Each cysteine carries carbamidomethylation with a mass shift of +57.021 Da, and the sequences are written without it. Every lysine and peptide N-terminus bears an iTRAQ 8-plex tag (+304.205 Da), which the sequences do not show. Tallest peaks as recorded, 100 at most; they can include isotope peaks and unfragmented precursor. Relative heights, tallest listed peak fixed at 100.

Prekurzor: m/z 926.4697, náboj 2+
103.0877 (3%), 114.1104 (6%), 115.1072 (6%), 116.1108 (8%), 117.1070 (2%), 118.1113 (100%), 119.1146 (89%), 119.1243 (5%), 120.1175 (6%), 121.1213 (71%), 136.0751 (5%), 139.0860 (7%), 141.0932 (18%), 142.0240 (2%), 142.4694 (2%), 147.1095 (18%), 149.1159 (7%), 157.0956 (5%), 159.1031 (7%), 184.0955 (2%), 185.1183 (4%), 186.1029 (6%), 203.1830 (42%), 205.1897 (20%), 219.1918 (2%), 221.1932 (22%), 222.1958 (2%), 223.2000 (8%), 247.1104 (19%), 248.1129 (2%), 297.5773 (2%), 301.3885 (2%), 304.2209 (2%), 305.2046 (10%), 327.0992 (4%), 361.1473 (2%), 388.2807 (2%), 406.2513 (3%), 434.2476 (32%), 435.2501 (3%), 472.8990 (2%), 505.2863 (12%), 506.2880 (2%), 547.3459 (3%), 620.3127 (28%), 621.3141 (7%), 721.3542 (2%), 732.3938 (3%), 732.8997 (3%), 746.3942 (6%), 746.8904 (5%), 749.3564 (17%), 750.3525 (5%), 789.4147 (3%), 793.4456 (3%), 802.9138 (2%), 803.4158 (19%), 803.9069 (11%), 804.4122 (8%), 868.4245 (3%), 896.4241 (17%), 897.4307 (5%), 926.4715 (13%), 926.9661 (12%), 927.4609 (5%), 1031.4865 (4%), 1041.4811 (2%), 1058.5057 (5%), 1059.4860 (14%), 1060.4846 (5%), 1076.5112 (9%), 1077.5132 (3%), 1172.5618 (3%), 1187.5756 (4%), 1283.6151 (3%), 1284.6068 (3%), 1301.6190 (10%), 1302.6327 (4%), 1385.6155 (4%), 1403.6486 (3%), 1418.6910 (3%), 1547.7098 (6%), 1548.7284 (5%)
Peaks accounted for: 114.11 = tag reporter | 115.11 = tag reporter | 116.11 = tag reporter | 117.11 = tag reporter | 118.11 = tag reporter | 119.11 = tag reporter | 120.12 = tag reporter | 121.12 = tag reporter | 136.08 = imm. Y | 247.11 = y2 | 248.11 = y2 isotope | 361.15 = y3 | 406.25 = a1 | 434.25 = b1 | 435.25 = b1 isotope | 505.29 = b2 | 506.29 = b2 isotope | 620.31 = b3 | 621.31 = b3 isotope | 746.39 = b7 2+ | 746.89 = b7 2+ isotope | 749.36 = b4 | 793.45 = y4 | 803.42 = b8 2+ | 868.42 = a5 | 896.42 = b5 | 897.43 = b5 isotope | 926.47 = p 2+ | 926.97 = p 2+ isotope | 927.46 = p 2+ 2nd isotope | 1031.49 = a6 | 1041.48 = b6-H2O | 1059.49 = b6 | 1060.48 = b6 isotope | 1418.69 = y9
Match: EADEFYKNPM
Probability: 99%
Molecular formula: C69[13C]14H126N18[15N]2O25S; Mass error: -4.6 ppm; Cleavages seen: 8 of 9; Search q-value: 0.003; Neutral mass: 1850.925 Da; Order not fixed by the main ion series: P9-M10

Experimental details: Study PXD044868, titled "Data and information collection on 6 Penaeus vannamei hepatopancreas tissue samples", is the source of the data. Sample from Penaeus vannamei. Sample conditions: material: hepatopancreas; treatment: white spot syndrome virus infection; time: 12 h post infection. enzyme=trypsin. Data were collected on Q Exactive HF.